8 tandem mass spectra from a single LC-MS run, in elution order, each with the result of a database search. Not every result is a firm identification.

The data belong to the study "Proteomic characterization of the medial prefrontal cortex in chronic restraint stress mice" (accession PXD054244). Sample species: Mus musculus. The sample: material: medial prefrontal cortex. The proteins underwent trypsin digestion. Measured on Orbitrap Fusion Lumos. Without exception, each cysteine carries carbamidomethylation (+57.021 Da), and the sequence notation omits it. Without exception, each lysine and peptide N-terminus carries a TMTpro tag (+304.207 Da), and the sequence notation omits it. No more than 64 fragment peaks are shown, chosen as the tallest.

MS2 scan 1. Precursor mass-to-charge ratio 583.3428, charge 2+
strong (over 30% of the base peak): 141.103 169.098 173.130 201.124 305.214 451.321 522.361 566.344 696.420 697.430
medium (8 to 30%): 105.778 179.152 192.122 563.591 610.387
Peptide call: no peptide assigned

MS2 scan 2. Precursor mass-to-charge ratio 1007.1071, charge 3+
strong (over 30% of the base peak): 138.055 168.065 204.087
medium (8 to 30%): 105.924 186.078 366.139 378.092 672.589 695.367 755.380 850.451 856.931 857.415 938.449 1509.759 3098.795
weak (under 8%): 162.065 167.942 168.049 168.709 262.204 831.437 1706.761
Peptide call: no reliable match

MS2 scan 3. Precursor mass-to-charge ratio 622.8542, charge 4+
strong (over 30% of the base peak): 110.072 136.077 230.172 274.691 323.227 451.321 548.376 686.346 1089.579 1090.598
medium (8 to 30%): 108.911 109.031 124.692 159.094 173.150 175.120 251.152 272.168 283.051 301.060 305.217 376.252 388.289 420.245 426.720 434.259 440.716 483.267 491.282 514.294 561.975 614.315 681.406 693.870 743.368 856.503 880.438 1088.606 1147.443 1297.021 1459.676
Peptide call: no peptide assigned

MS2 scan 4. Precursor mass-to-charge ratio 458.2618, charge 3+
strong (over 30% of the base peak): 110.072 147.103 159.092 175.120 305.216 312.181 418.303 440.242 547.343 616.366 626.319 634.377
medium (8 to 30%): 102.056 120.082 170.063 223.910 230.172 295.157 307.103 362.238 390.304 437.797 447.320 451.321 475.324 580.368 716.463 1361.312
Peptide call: LESIWQHR, very strong, 98%
What each peak is: {"immonium H": 110.072, "immonium W": 159.092, "y(4)": 626.319, "y(1)": 175.120, "b(3)": 634.377, "b(2)": 547.343, "b(1)": 418.303, "cleaved tag": 305.216, "b(3)-H2O": 616.366, "y(3)": 440.242, "y(2)": 312.181, "a(1)": 390.304, "y(2)-NH3": 295.157, "immonium E": 102.056}

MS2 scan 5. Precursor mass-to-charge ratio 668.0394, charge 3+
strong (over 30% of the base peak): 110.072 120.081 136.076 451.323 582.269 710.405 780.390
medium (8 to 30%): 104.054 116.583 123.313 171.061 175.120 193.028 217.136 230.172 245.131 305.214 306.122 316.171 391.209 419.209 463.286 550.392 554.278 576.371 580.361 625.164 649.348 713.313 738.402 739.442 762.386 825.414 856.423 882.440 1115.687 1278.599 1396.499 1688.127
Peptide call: no confident match

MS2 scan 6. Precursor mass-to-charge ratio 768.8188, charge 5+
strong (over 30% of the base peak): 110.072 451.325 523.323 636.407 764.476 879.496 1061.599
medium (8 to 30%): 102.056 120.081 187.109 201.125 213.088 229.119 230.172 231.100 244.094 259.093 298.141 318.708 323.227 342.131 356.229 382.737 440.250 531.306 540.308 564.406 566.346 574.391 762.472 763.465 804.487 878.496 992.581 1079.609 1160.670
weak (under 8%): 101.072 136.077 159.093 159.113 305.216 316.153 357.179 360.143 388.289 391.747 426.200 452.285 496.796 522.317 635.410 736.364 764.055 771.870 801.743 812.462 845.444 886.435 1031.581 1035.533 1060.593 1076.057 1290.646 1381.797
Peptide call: not identified

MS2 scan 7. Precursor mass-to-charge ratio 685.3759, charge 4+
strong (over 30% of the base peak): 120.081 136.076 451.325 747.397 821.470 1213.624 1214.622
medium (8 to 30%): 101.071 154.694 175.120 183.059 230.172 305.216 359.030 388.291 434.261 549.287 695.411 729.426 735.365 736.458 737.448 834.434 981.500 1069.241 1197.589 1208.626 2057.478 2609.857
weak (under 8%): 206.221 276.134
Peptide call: no peptide assigned

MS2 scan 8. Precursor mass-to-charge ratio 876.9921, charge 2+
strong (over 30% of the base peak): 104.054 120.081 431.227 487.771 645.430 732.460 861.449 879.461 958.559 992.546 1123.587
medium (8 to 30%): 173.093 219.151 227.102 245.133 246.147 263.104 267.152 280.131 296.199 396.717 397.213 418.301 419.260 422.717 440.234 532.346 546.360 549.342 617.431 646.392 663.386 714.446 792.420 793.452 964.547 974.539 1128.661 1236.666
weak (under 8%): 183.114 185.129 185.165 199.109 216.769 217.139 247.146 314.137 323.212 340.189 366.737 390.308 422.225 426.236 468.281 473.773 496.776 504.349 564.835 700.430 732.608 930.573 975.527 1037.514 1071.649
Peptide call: unassigned